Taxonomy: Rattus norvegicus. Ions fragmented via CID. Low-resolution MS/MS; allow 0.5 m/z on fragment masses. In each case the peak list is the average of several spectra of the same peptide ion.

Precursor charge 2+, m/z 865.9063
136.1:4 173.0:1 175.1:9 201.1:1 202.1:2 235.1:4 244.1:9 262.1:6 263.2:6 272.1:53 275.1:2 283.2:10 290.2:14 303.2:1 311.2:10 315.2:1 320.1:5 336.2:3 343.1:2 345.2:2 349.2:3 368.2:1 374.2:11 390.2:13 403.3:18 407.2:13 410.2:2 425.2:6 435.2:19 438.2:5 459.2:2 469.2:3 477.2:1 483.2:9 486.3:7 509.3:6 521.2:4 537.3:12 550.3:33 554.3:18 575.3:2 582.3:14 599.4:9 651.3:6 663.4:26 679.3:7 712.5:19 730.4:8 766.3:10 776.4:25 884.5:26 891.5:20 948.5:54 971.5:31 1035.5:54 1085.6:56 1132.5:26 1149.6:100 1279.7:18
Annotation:
* 136.1 = imm(Y)
* 173.0 = b2
* 175.1 = y1
* 244.1 = a3
* 272.1 = b3
* 290.2 = y2
* 403.3 = y3
* 407.2 = a4
* 435.2 = b4
* 509.3 = y9-H2O++
* 550.3 = y4
* 554.3 = a5
* 575.3 = y10++
* 582.3 = b5
* 663.4 = y5
* 679.3 = b6-NH3
* 730.4 = y12++
* 766.3 = b7-NH3
* 776.4 = y6
* 891.5 = y7
* 948.5 = y8
* 1035.5 = y9
* 1132.5 = y10-NH3
* 1149.6 = y10
* 1279.7 = y11-NH3
Candidate: GDVYFNSGDLLM(ox)IDR
How sure: 99%
Modifications: oxidation on M12 | Intensity explained: 67% | Cleavages seen: 13 of 14 | Source protein: Long-chain fatty acid transport protein 2 (Slc27a2, P97524) | Location: 457-471 | Protein's organism: Rattus norvegicus